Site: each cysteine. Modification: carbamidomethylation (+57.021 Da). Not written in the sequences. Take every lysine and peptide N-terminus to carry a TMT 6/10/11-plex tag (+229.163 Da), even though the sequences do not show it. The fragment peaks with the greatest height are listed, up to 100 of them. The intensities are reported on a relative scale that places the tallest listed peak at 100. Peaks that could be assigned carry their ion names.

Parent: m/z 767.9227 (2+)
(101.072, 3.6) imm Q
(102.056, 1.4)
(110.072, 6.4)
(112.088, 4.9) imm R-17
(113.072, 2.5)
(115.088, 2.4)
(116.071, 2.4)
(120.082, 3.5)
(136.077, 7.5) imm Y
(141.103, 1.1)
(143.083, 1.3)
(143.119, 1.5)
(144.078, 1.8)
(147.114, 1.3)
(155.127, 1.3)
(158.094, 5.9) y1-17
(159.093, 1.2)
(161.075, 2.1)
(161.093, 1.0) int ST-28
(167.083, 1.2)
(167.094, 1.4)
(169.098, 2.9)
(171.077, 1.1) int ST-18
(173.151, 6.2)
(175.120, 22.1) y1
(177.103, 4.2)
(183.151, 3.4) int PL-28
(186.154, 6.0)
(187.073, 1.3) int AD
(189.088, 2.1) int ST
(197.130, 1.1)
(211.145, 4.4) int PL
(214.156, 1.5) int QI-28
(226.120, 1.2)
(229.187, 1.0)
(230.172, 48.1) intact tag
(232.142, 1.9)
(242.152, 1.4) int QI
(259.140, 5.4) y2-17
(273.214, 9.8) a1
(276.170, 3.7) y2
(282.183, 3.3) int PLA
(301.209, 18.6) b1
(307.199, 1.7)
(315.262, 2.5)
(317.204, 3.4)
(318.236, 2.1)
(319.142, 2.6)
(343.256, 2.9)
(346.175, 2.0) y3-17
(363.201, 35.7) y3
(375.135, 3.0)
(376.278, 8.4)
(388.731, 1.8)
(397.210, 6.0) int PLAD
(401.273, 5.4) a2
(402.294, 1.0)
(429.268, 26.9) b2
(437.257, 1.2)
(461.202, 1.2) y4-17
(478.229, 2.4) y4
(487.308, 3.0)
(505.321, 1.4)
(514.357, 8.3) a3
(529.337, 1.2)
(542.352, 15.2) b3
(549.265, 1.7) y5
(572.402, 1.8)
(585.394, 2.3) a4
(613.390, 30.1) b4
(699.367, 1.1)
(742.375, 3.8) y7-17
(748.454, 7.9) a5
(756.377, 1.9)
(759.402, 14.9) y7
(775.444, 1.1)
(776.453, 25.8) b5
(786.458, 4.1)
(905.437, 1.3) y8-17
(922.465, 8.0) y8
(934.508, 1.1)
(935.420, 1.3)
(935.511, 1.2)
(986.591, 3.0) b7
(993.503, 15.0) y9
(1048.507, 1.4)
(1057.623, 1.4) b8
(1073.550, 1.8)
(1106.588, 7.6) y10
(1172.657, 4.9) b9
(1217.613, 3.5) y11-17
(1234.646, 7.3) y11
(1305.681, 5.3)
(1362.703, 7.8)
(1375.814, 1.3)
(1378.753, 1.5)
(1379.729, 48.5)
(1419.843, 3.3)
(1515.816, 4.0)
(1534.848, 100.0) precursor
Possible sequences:
1. AQIAYPLADSTR, 0.50
2. AQLAYPLADSTR, 0.50
The I/L forms fit the peaks equally well.
Precursor neutral mass: 1533.831 Da

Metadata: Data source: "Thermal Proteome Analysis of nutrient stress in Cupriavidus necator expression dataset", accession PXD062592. The sample analysed here came from Cupriavidus necator H16. Sample conditions: strain: H16; material: cells. Protein digestion was performed with trypsin. Instrument of acquisition: Q Exactive. Where isotope peaks gave a fragment's charge, it was converted to its singly charged m/z.